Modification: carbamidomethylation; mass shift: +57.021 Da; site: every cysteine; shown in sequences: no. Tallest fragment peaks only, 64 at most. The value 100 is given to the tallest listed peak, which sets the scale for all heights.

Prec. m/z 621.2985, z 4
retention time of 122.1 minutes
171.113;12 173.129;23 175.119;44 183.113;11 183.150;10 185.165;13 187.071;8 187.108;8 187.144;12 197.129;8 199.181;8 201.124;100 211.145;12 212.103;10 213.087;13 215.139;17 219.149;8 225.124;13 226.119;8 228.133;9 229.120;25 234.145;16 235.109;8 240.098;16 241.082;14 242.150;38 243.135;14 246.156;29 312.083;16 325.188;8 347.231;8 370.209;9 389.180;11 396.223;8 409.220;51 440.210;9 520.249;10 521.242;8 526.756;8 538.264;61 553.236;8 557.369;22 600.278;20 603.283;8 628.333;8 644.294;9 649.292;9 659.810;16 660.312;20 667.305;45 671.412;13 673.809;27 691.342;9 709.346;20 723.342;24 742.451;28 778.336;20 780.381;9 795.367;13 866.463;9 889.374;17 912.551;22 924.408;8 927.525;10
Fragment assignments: 175.119 -> y_1+, 215.139 -> int(LE-CO), 225.124 -> b_2-NH3+, 235.109 -> int(YA), 242.150 -> b_2+, 243.135 -> int(LE), 246.156 -> y_2+, 370.209 -> b_3+, 389.180 -> y_6-H2O++, 409.220 -> y_3+, 520.249 -> y_4-H2O+, 526.756 -> b_8++, 538.264 -> y_4+, 600.278 -> b_9++, 649.292 -> y_5-H2O+, 667.305 -> y_5+, 673.809 -> b_10++, 723.342 -> b_11++, 778.336 -> y_6-NH3+, 795.367 -> y_6+, 924.408 -> y_7+
Peptide matches:
- LQQFFNHHM[+15.9949]FVLEQEEYAR: 99%
Modifications: oxidation on M9
Mass error: +4.6 ppm
Bond coverage: 13 of 18
Observed mass: 2481.165 Da

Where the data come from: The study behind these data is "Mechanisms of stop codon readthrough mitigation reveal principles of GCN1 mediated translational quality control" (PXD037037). The study's record names Caenorhabditis elegans and Homo sapiens. The protease here was trypsin. Instrument: Q Exactive HF, HCD.